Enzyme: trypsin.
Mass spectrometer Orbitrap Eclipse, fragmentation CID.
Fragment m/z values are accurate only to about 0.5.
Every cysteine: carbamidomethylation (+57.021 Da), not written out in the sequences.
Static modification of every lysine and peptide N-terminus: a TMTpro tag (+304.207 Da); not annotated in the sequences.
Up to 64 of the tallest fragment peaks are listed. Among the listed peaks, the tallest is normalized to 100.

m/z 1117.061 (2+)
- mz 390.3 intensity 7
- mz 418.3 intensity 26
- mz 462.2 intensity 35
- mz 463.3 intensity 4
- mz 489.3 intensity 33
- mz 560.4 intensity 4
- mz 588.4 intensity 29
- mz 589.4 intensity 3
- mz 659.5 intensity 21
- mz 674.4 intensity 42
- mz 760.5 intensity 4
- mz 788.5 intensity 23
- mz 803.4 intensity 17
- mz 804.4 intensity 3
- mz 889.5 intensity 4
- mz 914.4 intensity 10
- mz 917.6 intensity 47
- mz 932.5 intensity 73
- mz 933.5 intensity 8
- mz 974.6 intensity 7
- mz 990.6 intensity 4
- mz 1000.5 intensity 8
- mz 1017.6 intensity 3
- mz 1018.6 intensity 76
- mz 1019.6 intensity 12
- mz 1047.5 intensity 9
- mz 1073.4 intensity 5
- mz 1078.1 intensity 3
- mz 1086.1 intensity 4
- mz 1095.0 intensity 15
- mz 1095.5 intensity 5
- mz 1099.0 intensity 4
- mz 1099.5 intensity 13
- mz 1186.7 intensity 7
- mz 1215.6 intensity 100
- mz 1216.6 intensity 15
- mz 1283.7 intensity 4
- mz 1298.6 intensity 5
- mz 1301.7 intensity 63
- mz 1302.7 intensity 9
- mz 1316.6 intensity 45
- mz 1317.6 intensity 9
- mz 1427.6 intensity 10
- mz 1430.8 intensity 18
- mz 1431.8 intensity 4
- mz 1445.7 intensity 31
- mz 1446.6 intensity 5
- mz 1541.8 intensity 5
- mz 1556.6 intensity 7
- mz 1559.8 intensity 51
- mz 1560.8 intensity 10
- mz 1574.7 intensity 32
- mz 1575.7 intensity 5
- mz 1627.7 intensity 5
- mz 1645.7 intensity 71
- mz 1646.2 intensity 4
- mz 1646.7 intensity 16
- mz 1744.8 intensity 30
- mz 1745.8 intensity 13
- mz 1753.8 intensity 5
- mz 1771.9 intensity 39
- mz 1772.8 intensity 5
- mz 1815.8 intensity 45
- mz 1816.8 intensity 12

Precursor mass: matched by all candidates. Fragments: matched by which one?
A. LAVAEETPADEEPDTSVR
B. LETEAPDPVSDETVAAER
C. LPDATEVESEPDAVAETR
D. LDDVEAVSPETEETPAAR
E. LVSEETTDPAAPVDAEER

LAVAEETPADEEPDTSVR, listed as A. Totals of matched b and y ions: 24 for A, 3 for B, 4 for C, 2 for D and 2 for E.

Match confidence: near certain, 99%
Identified fragments: 390.3 (a1+); 418.3 (b1+); 462.2 (y4+); 463.3 (y4+ isotope); 489.3 (b2+); 588.4 (b3+); 589.4 (b3+ isotope); 659.5 (b4+); 674.4 (y6+); 760.5 (a5+); 788.5 (b5+); 803.4 (y7+); 804.4 (y7+ isotope); 889.5 (a6+); 914.4 (y8-H2O+); 917.6 (b6+); 932.5 (y8+); 933.5 (y8+ isotope); 990.6 (a7+); 1000.5 (b7-H2O+); 1018.6 (b7+); 1019.6 (b7+ isotope); 1047.5 (y9+); 1186.7 (b9+); 1215.6 (y11+); 1216.6 (y11+ isotope); 1283.7 (b10-H2O+); 1298.6 (y12-H2O+); 1301.7 (b10+); 1302.7 (b10+ isotope); 1316.6 (y12+); 1317.6 (y12+ isotope); 1427.6 (y13-H2O+); 1430.8 (b11+); 1431.8 (b11+ isotope); 1445.7 (y13+); 1446.6 (y13+ isotope); 1541.8 (b12-H2O+); 1556.6 (y14-H2O+); 1559.8 (b12+); 1560.8 (b12+ isotope); 1574.7 (y14+); 1575.7 (y14+ isotope); 1627.7 (y15-H2O+); 1645.7 (y15+); 1744.8 (y16+); 1745.8 (y16+ isotope); 1753.8 (b14-H2O+); 1771.9 (b14+); 1772.8 (b14+ isotope); 1815.8 (y17+); 1816.8 (y17+ isotope)